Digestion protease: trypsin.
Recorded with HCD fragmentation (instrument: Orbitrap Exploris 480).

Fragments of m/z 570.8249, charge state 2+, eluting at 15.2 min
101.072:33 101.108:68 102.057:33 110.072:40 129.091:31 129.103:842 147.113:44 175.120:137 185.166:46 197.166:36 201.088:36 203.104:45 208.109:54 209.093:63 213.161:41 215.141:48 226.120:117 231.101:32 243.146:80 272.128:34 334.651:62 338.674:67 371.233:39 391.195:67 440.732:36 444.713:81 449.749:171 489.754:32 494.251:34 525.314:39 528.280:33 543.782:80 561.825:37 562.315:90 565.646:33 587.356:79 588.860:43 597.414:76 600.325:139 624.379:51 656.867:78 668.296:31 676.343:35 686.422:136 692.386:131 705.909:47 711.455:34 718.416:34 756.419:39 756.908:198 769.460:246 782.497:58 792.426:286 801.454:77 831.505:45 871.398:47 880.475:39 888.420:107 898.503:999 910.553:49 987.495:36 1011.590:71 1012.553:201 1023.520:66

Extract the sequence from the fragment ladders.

For the precursor at m/z 570.8249 in charge state 2+, the neutral mass is 1139.635 Da.

The y-ion series, read from the C-terminus, with a start of 19.018 (water plus a proton):
y1 175.120: +156.102 = R
y 587.356: +412.236 = unidentified residues
y 686.422: +99.066 = V
y 801.454: +115.032 = D
y 898.503: +97.049 = P
y 1012.553: +114.050 = N
Mass difference, last y ion to MH+: 128.09 = K

Combined: KNPDV(412.236 Da)R. These steps give only the mass of each gap.

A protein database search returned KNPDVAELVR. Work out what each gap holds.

412.236 Da is AELV, whose residues add up to 412.232.
Peptide mass: 1139.630 Da (calculated).

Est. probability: 0.99
Fragment matches: 101.108: a1, 102.057: immonium E, 175.120: y1, 226.120: b2-NH3, 243.146: b2, 449.749: y8++, 561.825: precursor-H2O++, 562.315: precursor-NH3++, 587.356: y5, 686.422: y6, 801.454: y7, 880.475: y8-H2O, 898.503: y8, 1012.553: y9